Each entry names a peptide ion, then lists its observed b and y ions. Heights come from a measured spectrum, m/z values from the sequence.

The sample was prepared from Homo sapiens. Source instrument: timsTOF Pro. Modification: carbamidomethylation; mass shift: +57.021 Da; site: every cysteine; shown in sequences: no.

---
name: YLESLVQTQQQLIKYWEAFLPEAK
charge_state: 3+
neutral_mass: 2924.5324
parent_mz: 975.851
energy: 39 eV
mz: [277.1547,406.1973,444.2453,493.2293,557.3293,606.3134,627.3137,691.3611,704.3978,705.3818,775.4349,833.4404,868.4745,904.4775,932.5038,996.5331,1047.0569,1076.0597,1090.5568,1111.0862,1111.5782,1160.6205,1185.1124,1325.1998]
rel_int: [95,95,50,83,78,100,95,65,55,44,36,48,57,56,51,97,43,7,19,69,85,48,54,45]
annotation: ["b2","b3","y4","b4","y5","b5","y10(2+)","y11(2+)","y6","b6","y7","b7","y14(2+)","y8","y15(2+)","y16(2+)","y17(2+)","b17(2+)","y9","y18(2+)","b18(2+)","y19(2+)","b19(2+)","y22(2+)"]

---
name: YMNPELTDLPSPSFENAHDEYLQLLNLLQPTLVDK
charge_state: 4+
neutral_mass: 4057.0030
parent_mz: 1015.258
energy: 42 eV
mz: [262.1397,361.2082,409.1540,474.2922,513.8134,570.8348,672.3926,748.3334,800.4512,849.3811,913.5353,1008.0566,1026.6194,1077.4921,1140.6624,1226.0259,1261.5769,1282.5680,1346.5972,1366.8304]
rel_int: [35,50,46,57,52,65,100,44,32,31,48,38,25,32,71,45,6,19,26,15]
annotation: ["y2","y3","b3","y4","y9(2+)","y10(2+)","y6","b6","y7","b7","y8","y17(2+)","y9","b9","y10","b21(2+)","b11","b22(2+)","b23(2+)","y12"]

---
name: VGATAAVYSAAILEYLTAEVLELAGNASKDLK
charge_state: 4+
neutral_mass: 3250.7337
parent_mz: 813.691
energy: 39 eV
mz: [228.1343,329.1819,400.2191,471.2562,503.3188,570.3246,590.3508,661.3879,679.3879,733.3879,743.9092,775.4308,779.4278,820.4199,829.9516,832.4523,886.4937,891.4570,903.4894,962.4942,968.0253,1016.5735,1032.5466,1075.5782,1089.0886,1145.6161,1145.6306,1181.1492,1216.6677,1258.7002,1357.7686,1557.8483]
rel_int: [70,35,42,76,70,74,56,47,58,36,52,51,88,51,94,44,89,58,44,100,60,32,52,35,62,52,26,64,37,30,12,15]
annotation: ["b3","b4","b5","b6","y4","b7","y5","y6","y13(2+)","b8","y14(2+)","y7","y15(2+)","b9","y16(2+)","y8","y17(2+)","b10","y9","b11","y18(2+)","y10","y19(2+)","b12","y20(2+)","y11","y21(2+)","y22(2+)","y23(2+)","y12","y13","y15"]

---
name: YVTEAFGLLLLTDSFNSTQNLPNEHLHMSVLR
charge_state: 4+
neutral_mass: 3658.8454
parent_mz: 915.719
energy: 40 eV
mz: [263.1390,493.2293,564.2664,605.3439,666.8457,711.3348,723.3878,768.3563,855.4869,881.4404,938.4783,992.5458,994.5244,995.4998,1069.0341,1107.6085,1112.5500,1170.0635,1220.5873,1332.6841]
rel_int: [94,66,68,53,69,97,42,100,38,21,94,34,29,98,99,11,62,65,42,16]
annotation: ["b2","b4","b5","y5","y11(2+)","b6","y12(2+)","b7","y7","b8","y16(2+)","y8","b9","y17(2+)","y18(2+)","b10","y19(2+)","y20(2+)","y21(2+)","y11"]

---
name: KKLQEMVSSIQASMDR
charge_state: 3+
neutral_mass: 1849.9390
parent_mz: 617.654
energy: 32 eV
mz: [421.1864,508.2184,516.2813,579.2555,707.3141,758.4229,820.3982,857.4913,907.4302,994.4622,1031.5554,1144.6394]
rel_int: [33,61,89,85,93,72,51,48,100,79,49,44]
annotation: ["y3","y4","b9(2+)","y5","y6","b6","y7","b7","y8","y9","b9","b10"]

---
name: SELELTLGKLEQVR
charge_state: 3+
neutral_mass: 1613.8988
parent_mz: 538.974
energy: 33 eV
mz: [402.2459,415.2481,459.2086,471.7902,522.3140,531.2885,578.8561,643.3774,644.3726,699.9194,764.4407,772.4676,829.4890,942.5731,1043.6207,1156.7048]
rel_int: [24,100,40,43,54,45,65,47,44,40,48,37,68,5,38,31]
annotation: ["y3","y7(2+)","b4","y8(2+)","y9(2+)","y4","y10(2+)","y11(2+)","y5","y12(2+)","y13(2+)","y6","y7","y8","y9","y10"]

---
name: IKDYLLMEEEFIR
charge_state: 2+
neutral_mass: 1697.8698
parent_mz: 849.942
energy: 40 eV
mz: [357.2133,564.3140,633.3607,822.3992,953.4397,1006.5278,1066.5238,1179.6078]
rel_int: [79,99,71,41,100,63,47,22]
annotation: ["b3","y4","b5","y6","y7","b8","y8","y9"]